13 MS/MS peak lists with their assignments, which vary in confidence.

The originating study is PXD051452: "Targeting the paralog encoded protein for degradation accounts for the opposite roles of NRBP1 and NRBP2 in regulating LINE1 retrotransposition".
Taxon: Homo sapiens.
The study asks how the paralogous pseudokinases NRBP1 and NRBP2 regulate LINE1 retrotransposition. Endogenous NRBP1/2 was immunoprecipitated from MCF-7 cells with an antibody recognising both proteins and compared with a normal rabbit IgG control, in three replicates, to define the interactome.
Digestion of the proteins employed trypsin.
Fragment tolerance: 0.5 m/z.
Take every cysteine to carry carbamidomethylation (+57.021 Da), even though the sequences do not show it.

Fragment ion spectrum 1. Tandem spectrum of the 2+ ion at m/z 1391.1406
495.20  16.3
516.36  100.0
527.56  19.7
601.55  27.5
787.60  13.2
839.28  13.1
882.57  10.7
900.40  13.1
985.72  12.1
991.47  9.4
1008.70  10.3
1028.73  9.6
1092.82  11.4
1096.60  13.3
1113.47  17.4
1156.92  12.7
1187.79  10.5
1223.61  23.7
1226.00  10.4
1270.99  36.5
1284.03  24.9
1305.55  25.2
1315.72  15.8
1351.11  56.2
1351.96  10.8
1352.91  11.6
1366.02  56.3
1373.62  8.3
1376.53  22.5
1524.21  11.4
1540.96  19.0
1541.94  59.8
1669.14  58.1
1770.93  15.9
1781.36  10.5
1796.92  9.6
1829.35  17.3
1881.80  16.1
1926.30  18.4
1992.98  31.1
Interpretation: SQQQQQQQ[+0.9840]QQQQQQQQQQPM[+15.9949]PR, probability 15%; SQQQQ[+0.9840]QQQQQQQQQQQQQPM[+15.9949]PR, probability 15%; SQQQ[+0.9840]QQQQQQQQQQQQQQPM[+15.9949]PR, probability 15%; SQQ[+0.9840]QQQQQQQQQQQQQQQPM[+15.9949]PR, probability 10%
Annotation (first sequence):
y4	516.36
b7-NH3	839.28
y7-H2O	882.57
y7	900.40
b8	985.72
y8	1028.73
b9-NH3	1096.60
b9	1113.47
y9	1156.92
b10-H2O	1223.61
y20++	1284.03
y12	1540.96
y13	1669.14
y14	1796.92
b15	1881.80
b16-NH3	1992.98

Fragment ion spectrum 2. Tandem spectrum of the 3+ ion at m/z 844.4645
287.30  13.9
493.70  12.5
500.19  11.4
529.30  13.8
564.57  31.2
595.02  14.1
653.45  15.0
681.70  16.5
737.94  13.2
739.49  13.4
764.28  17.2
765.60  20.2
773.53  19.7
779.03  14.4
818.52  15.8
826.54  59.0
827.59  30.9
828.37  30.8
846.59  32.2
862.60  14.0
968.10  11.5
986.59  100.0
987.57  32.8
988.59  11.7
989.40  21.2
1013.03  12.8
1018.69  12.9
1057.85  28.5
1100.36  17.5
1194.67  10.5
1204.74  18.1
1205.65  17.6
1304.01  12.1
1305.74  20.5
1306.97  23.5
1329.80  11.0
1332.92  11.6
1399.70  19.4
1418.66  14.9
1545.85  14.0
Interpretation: VETGVLKP[+15.9949]GMVVTFAPVNVTTEVK, probability 20%; VETGVLKPGM[+15.9949]VVTFAPVNVTTEVK, probability 10%
Annotation (first sequence):
y10++	529.30
b11++	564.57
y12++	653.45
b14++	737.94
b15++ or y7-NH3	773.53
y16++	846.59
b17-H2O++	862.60
y9	986.59
y9 13C	987.57
y11	1204.74
y12	1305.74
b15	1545.85

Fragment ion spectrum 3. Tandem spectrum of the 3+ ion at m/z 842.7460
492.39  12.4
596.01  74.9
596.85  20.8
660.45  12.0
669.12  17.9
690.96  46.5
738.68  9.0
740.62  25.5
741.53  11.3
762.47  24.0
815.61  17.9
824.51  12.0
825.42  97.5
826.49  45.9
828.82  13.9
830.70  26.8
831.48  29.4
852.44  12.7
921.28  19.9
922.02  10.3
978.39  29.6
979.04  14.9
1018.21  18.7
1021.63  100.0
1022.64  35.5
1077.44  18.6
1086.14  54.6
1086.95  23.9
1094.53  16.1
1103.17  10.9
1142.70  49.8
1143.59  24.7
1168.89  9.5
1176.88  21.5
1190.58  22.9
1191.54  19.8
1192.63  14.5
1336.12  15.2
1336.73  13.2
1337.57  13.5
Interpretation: TRMQAQAM[+31.9898]LEGSPQLNM[+15.9949]VGLFR, probability 20%; TRM[+31.9898]QAQAMLEGSPQLNM[+15.9949]VGLFR, probability 15%
Annotation (first sequence):
y4	492.39
y10++	596.01
b12++	669.12
y7	852.44
b18++	1018.21
b20++	1103.17
b21++	1176.88
y10	1190.58
y10 13C	1191.54
b12	1336.73
b12 13C	1337.57

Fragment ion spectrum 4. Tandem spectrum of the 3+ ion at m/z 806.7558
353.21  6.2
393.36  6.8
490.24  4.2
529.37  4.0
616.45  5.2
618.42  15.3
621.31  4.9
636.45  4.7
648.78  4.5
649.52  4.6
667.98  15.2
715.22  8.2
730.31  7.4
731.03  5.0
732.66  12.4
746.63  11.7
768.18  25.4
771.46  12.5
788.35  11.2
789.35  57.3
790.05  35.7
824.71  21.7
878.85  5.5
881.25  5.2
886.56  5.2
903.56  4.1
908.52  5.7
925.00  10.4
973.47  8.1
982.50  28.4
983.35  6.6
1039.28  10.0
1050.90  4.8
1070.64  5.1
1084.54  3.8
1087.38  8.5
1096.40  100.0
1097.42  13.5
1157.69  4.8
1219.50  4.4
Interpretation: NLDLDSIIAEVKAQYEE[+14.0157]IANR, probability 45%; NLDLDSIIAEVKAQYE[+14.0157]EIANR, probability 10%
Annotation (first sequence):
y5	616.45
y10++	618.42
y11++	667.98
y12++	732.66
y13++	768.18
b7	771.46
y14++	824.71
y15++	881.25
y7	908.52
y17++	982.50
b10	1084.54
y19-H2O++ or y19-NH3++	1087.38
y19++	1096.40

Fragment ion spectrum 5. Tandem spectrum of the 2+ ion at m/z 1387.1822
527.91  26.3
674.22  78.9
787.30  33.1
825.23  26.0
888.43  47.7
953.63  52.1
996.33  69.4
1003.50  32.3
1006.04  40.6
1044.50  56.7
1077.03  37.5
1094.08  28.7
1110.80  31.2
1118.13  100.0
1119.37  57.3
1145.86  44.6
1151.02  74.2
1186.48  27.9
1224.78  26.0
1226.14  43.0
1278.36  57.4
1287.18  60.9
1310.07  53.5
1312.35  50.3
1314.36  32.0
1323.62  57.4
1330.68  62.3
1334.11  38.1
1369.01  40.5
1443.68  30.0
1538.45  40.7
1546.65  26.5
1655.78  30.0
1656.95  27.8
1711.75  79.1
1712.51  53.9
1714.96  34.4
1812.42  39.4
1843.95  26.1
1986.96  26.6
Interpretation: SIW[+15.9949]AFGPDATGPNILVDDTLPSEVDK, probability 70%
Annotation:
y6	674.22
y7	787.30
y8	888.43
y9	1003.50
b10-H2O	1044.50
y21++	1077.03
y10	1118.13
y22++	1151.02
y23++	1186.48
y24++	1287.18
y12	1330.68
y13 or b14	1443.68
b16	1655.78
b16 13C	1656.95
y16	1711.75
b19	1986.96

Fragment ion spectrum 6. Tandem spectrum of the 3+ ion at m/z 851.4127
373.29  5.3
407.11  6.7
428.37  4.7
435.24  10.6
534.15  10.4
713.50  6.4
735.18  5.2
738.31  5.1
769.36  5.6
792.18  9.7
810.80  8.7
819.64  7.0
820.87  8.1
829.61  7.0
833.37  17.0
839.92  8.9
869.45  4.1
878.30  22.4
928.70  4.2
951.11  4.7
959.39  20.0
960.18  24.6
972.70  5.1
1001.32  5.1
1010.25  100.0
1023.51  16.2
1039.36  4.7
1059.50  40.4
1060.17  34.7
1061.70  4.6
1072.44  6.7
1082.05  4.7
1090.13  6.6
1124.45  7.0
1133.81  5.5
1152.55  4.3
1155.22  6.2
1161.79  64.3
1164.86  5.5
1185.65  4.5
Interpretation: [+26.0157]-GFGFVTYATVEEVDAAM[+15.9949]NARPHK, probability 20%; [+26.0157]-GFGFVTYATVEEVDAAMNARPH[+15.9949]K, probability 10%; [+26.0157]-GFGFVTYATVEEVDAAMNARP[+15.9949]HK, probability 5%
Annotation (first sequence):
b4	435.24
b5	534.15
y14++	792.18
b16-H2O++ or y15-H2O++	833.37
y16++	878.30
y17++	959.39
y18++	1010.25
y19++	1059.50
y21++	1161.79

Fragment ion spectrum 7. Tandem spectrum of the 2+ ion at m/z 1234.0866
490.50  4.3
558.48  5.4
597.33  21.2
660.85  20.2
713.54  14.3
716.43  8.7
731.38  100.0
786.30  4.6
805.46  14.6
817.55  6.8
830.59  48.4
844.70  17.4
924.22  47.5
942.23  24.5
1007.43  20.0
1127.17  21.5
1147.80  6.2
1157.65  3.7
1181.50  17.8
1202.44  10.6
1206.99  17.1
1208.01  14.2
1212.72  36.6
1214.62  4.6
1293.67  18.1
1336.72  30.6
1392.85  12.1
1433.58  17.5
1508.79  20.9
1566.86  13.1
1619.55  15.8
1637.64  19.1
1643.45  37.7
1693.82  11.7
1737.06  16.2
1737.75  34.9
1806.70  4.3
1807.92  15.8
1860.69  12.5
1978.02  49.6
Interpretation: [+26.0157]-TASEM[+15.9949]VLADDNFSTIVAAVEEGR, probability 40%
Annotation:
y4	490.50
y7-H2O	713.54
y7	731.38
a8	817.55
y8	830.59
b12	1336.72
y13	1392.85
b15	1637.64
y16	1693.82
b16	1737.06
y17	1806.70
b17	1807.92
b19	1978.02

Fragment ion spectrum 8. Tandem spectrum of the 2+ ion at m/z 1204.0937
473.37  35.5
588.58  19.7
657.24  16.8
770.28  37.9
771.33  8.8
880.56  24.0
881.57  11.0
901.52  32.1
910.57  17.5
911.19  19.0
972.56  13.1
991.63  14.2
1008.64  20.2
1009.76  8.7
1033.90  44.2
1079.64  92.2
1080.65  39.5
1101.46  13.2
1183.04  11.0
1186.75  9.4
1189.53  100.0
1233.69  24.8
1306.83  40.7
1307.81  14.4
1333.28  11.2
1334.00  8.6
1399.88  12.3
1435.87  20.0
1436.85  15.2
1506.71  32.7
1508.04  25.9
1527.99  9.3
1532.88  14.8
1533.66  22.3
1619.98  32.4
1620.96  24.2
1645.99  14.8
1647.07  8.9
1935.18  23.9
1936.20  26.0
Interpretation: [+26.0157]-SLDMDSIIAEVKAQYEDIANR, probability 85%
Annotation:
b4 or y4	473.37
y5	588.58
y7	880.56
y7 13C	881.57
b8	901.52
y16++ or b16++	910.57
b9	972.56
y8-NH3	991.63
y8	1008.64
y8 13C	1009.76
y18++	1033.90
y9	1079.64
y9 13C	1080.65
y11	1306.83
y11 13C	1307.81
b13	1399.88
y12	1435.87
y12 13C	1436.85
y13	1506.71
b14	1527.99
y14	1619.98
y14 13C	1620.96
y17	1935.18
y17 13C	1936.20

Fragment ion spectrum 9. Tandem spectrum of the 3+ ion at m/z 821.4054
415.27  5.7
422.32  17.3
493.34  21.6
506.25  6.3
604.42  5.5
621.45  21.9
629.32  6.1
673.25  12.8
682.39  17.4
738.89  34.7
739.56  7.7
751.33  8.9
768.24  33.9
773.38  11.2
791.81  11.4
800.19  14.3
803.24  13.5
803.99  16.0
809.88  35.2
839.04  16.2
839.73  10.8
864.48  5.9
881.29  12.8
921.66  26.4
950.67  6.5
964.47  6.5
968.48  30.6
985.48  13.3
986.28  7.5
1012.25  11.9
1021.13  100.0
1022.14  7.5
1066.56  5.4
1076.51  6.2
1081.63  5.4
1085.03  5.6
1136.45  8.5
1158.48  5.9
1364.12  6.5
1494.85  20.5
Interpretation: [+26.0157]-AVTGYRDPYSGSTISLFQAM[+15.9949]QK, probability 30%
Annotation:
y3	422.32
y4	493.34
y5-NH3	604.42
y5	621.45
b13-H2O++	682.39
b14-H2O++	738.89
y6-NH3	751.33
y6	768.24
b15++	791.81
b16-H2O++	839.04
y7-NH3	864.48
y7	881.29
b17++	921.66
y8-H2O	950.67
y8	968.48
b18++	985.48
b19-H2O++	1012.25
b19++	1021.13
y9	1081.63
b10	1136.45
b21++	1158.48
b14	1494.85

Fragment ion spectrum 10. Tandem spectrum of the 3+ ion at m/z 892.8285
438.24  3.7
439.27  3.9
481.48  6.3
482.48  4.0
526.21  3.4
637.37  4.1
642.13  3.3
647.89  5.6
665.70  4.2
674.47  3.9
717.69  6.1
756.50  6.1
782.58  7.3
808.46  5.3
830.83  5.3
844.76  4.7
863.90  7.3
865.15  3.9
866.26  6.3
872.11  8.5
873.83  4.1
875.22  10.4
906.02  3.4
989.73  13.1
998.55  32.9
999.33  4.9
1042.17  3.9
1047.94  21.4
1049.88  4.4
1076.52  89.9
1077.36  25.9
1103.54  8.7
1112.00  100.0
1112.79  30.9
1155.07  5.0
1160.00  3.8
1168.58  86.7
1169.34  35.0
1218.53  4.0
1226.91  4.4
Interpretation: GANVIAGVW[+3.9949]LEEAGQKLSIYNALKK, probability 35%
Annotation:
b5-NH3	438.24
b6	526.21
y17++	998.55
y18++	1047.94
y19++	1076.52
y20-NH3++	1103.54
y20++	1112.00
y21++	1168.58

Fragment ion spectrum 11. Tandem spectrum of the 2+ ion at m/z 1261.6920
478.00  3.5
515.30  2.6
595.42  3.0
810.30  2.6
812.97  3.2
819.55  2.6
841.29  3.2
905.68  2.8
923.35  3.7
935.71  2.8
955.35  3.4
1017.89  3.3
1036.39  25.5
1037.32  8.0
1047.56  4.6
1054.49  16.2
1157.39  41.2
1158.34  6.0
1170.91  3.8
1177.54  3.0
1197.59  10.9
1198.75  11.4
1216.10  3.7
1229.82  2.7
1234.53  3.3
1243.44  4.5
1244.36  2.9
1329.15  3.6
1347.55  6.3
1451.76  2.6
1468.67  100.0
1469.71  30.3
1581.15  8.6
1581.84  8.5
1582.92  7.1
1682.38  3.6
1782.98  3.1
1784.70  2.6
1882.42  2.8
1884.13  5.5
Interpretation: LQVGE[+14.0157]VVTTIPTIGFNVETVTYK, probability 35%
Annotation:
b9-H2O	923.35
b10-H2O	1036.39
b10-H2O 13C	1037.32
b10	1054.49
y10	1157.39
y10 13C	1158.34
b12-H2O	1234.53
b13-H2O	1347.55
y13-NH3	1451.76
y13	1468.67
y13 13C	1469.71
y14	1581.84
y14 13C	1582.92
b17	1782.98

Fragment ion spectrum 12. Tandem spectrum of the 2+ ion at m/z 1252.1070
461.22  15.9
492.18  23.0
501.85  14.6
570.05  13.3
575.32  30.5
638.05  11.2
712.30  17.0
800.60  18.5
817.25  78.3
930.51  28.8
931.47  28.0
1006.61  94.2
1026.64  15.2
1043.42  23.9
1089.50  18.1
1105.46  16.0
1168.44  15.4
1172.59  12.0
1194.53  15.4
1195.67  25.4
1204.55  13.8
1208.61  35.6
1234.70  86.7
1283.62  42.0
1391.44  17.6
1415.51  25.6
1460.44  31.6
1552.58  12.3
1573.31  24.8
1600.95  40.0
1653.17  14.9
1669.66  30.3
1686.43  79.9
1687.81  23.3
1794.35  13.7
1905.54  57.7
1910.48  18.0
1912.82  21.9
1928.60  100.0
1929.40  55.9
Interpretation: DNYVPEVSALDQEIIE[+14.0157]VDPDTK, probability 35%
Annotation:
b4	492.18
y5	575.32
y14++	800.60
y7 or b7	817.25
y8	930.51
y18++	1006.61
y9	1043.42
y10	1172.59
y21++	1194.53
y12	1415.51
b13	1460.44
b15-NH3 or y15-NH3	1669.66
y15 or b15	1686.43
b17	1928.60
b17 13C	1929.40

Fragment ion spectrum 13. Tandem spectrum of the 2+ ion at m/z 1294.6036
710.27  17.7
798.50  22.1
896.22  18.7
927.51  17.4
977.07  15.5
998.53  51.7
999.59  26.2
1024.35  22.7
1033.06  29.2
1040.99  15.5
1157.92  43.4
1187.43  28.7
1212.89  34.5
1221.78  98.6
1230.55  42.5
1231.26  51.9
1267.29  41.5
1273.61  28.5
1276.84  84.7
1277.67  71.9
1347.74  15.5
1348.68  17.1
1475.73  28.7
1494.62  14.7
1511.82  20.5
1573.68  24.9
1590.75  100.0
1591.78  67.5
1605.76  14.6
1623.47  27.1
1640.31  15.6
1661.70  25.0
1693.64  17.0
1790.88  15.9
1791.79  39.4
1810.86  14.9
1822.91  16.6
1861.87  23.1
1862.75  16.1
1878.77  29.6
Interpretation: SQYEQLAEQNRKDAEAW[+3.9949]FNEK, probability 75%
Annotation:
y5-NH3	710.27
y6	798.50
b15++	896.22
y7	927.51
y16++	977.07
y8	998.53
y8 13C	999.59
y17++	1040.99
y19++	1187.43
b20++	1221.78
b11	1347.74
b12	1475.73
y12-NH3	1494.62
y12	1511.82
b13-NH3	1573.68
b13	1590.75
b13 13C	1591.78
b14	1661.70
b15	1790.88
y15-NH3	1822.91
b16	1861.87
b16 13C	1862.75